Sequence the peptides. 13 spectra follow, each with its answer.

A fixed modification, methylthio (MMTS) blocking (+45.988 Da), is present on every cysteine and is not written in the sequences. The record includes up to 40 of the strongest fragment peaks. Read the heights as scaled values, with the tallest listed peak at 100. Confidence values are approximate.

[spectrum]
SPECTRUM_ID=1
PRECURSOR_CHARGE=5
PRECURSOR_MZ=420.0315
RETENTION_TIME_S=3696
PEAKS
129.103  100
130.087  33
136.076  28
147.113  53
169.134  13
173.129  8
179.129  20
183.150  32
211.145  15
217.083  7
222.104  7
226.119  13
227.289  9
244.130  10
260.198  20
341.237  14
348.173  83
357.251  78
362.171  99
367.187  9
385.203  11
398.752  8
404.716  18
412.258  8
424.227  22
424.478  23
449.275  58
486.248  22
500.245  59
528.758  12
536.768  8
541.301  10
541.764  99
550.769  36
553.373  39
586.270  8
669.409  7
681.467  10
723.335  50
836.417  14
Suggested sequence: DRQWHLYTVTDKPVPIK
How sure: 99%
Ion assignments:
  129.103 y1-H2O
  362.171 b5^2
  541.764 b8-H2O^2
  357.251 y3
  500.245 b7^2
  449.275 y8^2
  147.113 y1
  723.335 b5
  553.373 y5
  550.769 b8^2
  130.087 y1-NH3
  183.150 int. PI-CO
  136.076 immonium Y
  179.129 y3^2
  260.198 y2
  211.145 int. PI
  836.417 b6
  341.237 y6^2
  681.467 y6
  244.130 int. DK
  398.752 y7^2
  586.270 b4
  217.083 int. TD

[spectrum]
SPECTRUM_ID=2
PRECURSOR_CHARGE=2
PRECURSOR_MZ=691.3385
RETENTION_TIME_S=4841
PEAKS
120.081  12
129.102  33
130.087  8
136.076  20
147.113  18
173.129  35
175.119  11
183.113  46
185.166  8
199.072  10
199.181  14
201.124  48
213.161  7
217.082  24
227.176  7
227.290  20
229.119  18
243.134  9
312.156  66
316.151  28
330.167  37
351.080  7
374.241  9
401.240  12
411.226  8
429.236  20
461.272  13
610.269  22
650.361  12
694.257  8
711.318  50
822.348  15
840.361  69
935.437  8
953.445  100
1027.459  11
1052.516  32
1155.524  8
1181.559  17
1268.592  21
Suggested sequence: LSEVLETCSNIK
How sure: 99%
Ion assignments:
  953.445 y8
  840.361 y7
  312.156 b3-H2O
  711.318 y6
  201.124 b2
  183.113 b2-H2O
  330.167 b3
  173.129 a2
  129.102 y1-H2O
  1052.516 y9
  316.151 int. SEV
  217.082 int. SE
  610.269 y5
  1268.592 y11
  429.236 b4
  147.113 y1
  229.119 int. EV
  1181.559 y10
  822.348 y7-H2O
  461.272 y4
  401.240 a4
  199.072 int. SE-H2O
  374.241 y3
  243.134 int. LE
  411.226 b4-H2O
  935.437 y8-H2O
  130.087 y1-NH3
  185.166 int. VL-CO
  213.161 int. VL
  351.080 int. CSN

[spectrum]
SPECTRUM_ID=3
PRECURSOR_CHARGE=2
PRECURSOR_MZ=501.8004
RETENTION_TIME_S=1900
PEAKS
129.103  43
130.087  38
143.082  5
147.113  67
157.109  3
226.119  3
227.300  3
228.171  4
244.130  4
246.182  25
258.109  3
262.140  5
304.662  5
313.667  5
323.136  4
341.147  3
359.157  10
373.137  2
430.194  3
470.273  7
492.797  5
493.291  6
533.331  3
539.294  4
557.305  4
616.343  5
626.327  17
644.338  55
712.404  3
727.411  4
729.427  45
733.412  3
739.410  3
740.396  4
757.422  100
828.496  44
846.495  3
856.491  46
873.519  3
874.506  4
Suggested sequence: RIAESSLVK
How sure: 99%
Ion assignments:
  757.422 b7
  147.113 y1
  644.338 b6
  856.491 b8
  729.427 a7
  828.496 a8
  129.103 y1-H2O
  130.087 y1-NH3
  246.182 y2
  626.327 b6-H2O
  470.273 b4
  493.291 prec-NH3^2
  313.667 b6-H2O^2
  492.797 prec-H2O^2
  616.343 a6
  740.396 b7-NH3
  557.305 b5
  228.171 y2-H2O
  539.294 b5-H2O
  739.410 b7-H2O
  533.331 y5
  846.495 y8
  733.412 y7

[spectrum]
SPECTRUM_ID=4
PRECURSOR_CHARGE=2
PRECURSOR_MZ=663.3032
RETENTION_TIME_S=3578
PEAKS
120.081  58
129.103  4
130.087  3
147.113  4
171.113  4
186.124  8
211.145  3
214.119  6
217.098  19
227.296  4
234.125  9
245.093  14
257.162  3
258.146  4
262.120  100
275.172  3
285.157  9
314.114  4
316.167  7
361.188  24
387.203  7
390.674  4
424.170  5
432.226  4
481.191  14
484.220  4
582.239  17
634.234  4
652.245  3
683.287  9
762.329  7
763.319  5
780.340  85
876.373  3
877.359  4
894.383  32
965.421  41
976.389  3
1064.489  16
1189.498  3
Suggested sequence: FNVANPTTGCQK
How sure: 99%
Ion assignments:
  262.120 b2
  780.340 y7
  120.081 immonium F
  965.421 y9
  894.383 y8
  361.188 b3
  582.239 y5
  1064.489 y10
  245.093 b2-NH3
  481.191 y4
  683.287 y6
  234.125 a2
  285.157 int. NVA
  186.124 int. NV-CO
  762.329 y7-H2O
  214.119 int. NV
  424.170 y3
  763.319 y7-NH3
  634.234 int. PTTGCQ
  147.113 y1
  171.113 int. VA
  129.103 y1-H2O
  877.359 y8-NH3
  258.146 y2-NH3
  390.674 y7^2
  432.226 b4
  275.172 y2
  257.162 y2-H2O
  130.087 y1-NH3
  876.373 y8-H2O

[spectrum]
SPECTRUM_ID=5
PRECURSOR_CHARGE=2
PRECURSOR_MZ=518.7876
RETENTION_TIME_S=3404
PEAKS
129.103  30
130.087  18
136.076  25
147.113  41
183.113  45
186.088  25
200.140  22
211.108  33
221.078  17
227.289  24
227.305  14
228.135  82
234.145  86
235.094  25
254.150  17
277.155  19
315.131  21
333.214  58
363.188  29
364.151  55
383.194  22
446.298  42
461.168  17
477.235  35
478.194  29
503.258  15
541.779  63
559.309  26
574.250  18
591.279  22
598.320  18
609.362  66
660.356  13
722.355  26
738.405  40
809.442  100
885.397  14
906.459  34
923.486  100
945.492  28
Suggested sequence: INAEYLVSK
How sure: 99%
Ion assignments:
  809.442 y7
  923.486 y8
  234.145 y2
  228.135 b2
  609.362 y5
  333.214 y3
  364.151 int. AEY
  446.298 y4
  147.113 y1
  738.405 y6
  477.235 int. AEYL
  906.459 y8-NH3
  211.108 b2-NH3
  129.103 y1-H2O
  478.194 int. NAEY
  136.076 immonium Y
  186.088 int. NA
  591.279 b5
  200.140 a2
  315.131 int. NAE
  277.155 int. YL
  130.087 y1-NH3
  574.250 b5-NH3

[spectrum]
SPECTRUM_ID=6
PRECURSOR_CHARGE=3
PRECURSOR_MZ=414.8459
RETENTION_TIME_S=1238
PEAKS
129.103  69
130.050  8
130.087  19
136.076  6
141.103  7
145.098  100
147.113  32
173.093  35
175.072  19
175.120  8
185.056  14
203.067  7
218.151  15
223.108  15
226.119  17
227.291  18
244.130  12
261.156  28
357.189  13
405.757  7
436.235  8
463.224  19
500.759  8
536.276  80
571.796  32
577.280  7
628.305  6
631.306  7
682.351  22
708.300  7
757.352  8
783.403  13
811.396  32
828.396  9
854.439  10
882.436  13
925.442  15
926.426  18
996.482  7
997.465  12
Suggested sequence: DSDPAESHADAK
How sure: 99%
Ion assignments:
  129.103 y1-H2O
  147.113 y1
  130.087 y1-NH3
  175.072 a2
  463.224 y9^2
  218.151 y2
  925.442 y9
  185.056 b2-H2O
  757.352 y7
  203.067 b2
  628.305 y6

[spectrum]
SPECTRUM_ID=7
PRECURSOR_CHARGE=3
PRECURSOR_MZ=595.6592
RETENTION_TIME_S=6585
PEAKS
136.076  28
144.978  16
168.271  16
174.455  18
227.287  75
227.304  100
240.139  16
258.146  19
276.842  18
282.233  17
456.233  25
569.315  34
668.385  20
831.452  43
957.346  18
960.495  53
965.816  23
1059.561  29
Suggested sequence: INQISAVVEYVLSGHR
How sure: 90%
Ion assignments:
  960.495 y8
  831.452 y7
  569.315 y5
  1059.561 y9
  136.076 immonium Y
  456.233 y4
  668.385 y6
  258.146 int. SAV

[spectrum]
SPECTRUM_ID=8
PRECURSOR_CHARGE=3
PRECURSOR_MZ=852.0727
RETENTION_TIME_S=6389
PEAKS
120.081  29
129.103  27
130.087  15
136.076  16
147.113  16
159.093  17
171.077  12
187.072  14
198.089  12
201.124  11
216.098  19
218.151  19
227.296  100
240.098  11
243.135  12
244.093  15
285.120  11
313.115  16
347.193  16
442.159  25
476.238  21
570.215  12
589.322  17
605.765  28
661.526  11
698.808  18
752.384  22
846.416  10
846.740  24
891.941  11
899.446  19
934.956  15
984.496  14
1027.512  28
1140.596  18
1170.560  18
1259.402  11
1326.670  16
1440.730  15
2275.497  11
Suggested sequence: QSGGEQVSGFHNWLQFYLEEAK
How sure: 99%
Ion assignments:
  120.081 immonium F
  605.765 b12-H2O^2
  1027.512 y8
  129.103 y1-H2O
  442.159 b5-NH3
  752.384 y6
  476.238 y4
  218.151 y2
  899.446 y7
  216.098 b2
  1140.596 y9
  698.808 b13-H2O^2
  159.093 immonium W
  589.322 y5
  1326.670 y10
  313.115 b4-NH3
  147.113 y1
  136.076 immonium Y
  347.193 y3
  244.093 int. GGE
  1440.730 y11
  130.087 y1-NH3
  934.956 y15^2
  984.496 y16^2
  187.072 int. GE
  570.215 b6-NH3
  243.135 int. LE
  198.089 b2-H2O
  201.124 y2-NH3

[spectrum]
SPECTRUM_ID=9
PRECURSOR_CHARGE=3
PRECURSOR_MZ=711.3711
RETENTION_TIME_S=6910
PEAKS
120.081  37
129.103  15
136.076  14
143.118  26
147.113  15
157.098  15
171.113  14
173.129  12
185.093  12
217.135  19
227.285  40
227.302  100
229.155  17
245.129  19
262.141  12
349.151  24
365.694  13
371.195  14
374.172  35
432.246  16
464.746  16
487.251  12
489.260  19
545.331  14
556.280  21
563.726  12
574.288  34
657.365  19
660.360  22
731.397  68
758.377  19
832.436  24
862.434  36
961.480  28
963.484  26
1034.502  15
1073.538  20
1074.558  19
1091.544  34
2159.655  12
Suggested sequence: VAPFELSPSLGATMADLAVDK
How sure: 99%
Ion assignments:
  731.397 y7
  120.081 immonium F
  862.434 y8
  374.172 int. PFE
  1091.544 y11
  574.288 int. PFELS
  143.118 a2
  963.484 y9
  660.360 y6
  1073.538 y11-H2O
  657.365 b6
  432.246 y4
  129.103 y1-H2O
  147.113 y1
  545.331 y5
  371.195 int. ADLA
  171.113 b2
  262.141 y2

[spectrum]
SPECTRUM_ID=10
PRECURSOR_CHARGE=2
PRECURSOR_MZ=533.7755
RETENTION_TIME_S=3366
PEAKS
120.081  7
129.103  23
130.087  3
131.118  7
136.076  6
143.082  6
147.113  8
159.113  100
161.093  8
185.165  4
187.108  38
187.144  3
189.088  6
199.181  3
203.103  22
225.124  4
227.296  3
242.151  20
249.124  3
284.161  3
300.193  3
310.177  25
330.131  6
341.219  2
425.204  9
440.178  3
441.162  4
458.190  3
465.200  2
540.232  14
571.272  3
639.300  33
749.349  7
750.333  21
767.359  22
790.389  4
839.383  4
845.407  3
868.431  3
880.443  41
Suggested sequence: SVLQVDDYK
How sure: 99%
Ion assignments:
  159.113 a2
  880.443 y7
  187.108 b2
  639.300 y5
  310.177 y2
  129.103 y1-H2O
  767.359 y6
  750.333 y6-NH3
  242.151 int. LQ
  540.232 y4
  425.204 y3
  147.113 y1
  749.349 y6-H2O
  136.076 immonium Y
  330.131 int. VDD
  300.193 b3
  458.190 int. QVDD
  130.087 y1-NH3
  341.219 int. VLQ

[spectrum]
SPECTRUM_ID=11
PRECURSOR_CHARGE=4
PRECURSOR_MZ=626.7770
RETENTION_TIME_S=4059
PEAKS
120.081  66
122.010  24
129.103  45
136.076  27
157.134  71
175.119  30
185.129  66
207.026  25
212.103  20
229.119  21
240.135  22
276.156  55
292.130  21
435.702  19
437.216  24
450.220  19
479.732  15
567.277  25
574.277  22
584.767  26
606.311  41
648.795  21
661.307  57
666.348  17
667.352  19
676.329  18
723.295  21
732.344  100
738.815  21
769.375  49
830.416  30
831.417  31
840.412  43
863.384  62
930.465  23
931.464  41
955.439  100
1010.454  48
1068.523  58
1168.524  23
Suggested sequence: LRKECPNATCGAGTFMASHFDR
How sure: 99%
Ion assignments:
  732.344 y6
  120.081 immonium F
  863.384 y7
  661.307 y5
  1010.454 y8
  175.119 y1
  584.767 y10^2
  437.216 y3
  1168.524 y10
  574.277 y4
  723.295 y13^2
  738.815 b14-H2O^2
  648.795 y12^2
  435.702 b7-NH3^2
  676.329 b5
  479.732 b8^2

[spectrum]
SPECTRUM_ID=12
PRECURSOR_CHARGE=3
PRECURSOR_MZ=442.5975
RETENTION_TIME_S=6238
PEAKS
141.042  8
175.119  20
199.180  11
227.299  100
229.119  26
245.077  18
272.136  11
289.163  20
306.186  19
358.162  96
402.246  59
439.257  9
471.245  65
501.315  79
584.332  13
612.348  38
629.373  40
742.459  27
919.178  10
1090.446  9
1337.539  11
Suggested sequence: IDELILQVLNR
How sure: 99%
Ion assignments:
  358.162 b3
  501.315 y4
  471.245 b4
  402.246 y3
  629.373 y5
  612.348 y5-NH3
  742.459 y6
  229.119 b2
  289.163 y2
  175.119 y1
  245.077 int. DE
  584.332 b5
  272.136 y2-NH3

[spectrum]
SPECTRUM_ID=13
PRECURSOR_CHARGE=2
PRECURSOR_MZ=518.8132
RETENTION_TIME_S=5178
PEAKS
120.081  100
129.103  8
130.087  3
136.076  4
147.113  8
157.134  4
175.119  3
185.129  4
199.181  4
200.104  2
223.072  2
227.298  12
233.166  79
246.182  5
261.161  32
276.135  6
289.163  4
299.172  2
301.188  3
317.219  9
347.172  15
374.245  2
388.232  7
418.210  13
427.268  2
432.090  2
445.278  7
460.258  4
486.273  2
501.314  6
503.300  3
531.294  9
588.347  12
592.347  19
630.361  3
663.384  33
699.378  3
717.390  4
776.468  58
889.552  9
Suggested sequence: FLLAFQAVK
How sure: 99%
Ion assignments:
  120.081 immonium F
  233.166 a2
  776.468 y7
  663.384 y6
  261.161 b2
  592.347 b5
  347.172 int. AFQ
  418.210 int. AFQA
  317.219 y3
  889.552 y8
  147.113 y1
  129.103 y1-H2O
  445.278 b4
  276.135 int. FQ
  246.182 y2
  460.258 int. LAFQ
  185.129 int. LA
  157.134 int. LA-CO
  130.087 y1-NH3
  374.245 b3
  200.104 int. QA
  299.172 int. QAV
  427.268 b4-H2O

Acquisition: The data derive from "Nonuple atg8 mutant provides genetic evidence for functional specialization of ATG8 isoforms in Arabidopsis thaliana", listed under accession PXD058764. In terms of species, the sample is from Arabidopsis thaliana. The sample: strain: Col-0; material: seedlings, 7-day-old; extract: streptavidin pull-down of biotinylated proteins, on-bead trypsin digest. The proteins had been digested by trypsin. Instrument: Orbitrap Exploris 480, HCD.